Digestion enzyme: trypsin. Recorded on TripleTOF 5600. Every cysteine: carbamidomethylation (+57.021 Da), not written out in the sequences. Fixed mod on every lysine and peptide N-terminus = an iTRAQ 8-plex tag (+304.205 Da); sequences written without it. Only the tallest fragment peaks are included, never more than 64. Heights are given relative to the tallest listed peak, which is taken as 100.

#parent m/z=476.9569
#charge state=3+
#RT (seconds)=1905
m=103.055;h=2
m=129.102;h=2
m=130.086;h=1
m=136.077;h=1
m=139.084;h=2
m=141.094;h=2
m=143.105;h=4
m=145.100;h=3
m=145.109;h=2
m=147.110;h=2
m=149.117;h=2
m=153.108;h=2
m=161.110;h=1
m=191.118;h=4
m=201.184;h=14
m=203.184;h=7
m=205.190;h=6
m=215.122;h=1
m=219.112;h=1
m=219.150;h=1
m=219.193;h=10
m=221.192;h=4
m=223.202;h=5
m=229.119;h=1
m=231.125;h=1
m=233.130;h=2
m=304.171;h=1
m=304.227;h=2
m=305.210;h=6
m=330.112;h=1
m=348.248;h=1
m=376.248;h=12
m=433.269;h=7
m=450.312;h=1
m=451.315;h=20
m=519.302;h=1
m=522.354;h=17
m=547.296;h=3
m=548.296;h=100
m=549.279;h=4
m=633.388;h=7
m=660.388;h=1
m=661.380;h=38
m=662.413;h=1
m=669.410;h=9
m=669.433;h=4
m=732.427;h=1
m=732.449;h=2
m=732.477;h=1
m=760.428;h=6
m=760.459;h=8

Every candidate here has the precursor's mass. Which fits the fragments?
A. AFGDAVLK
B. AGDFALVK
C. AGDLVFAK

Answer: C
Matched ions (b and y): 2 for A, 4 for B and 6 for C.

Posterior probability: 0.99
Assignments: 191.118 [int FA-CO], 219.112 [int FA], 229.119 [int DL], 305.210 [intact tag], 376.248 [b1], 433.269 [b2], 451.315 [y1], 522.354 [y2], 548.296 [b3], 633.388 [a4], 661.380 [b4]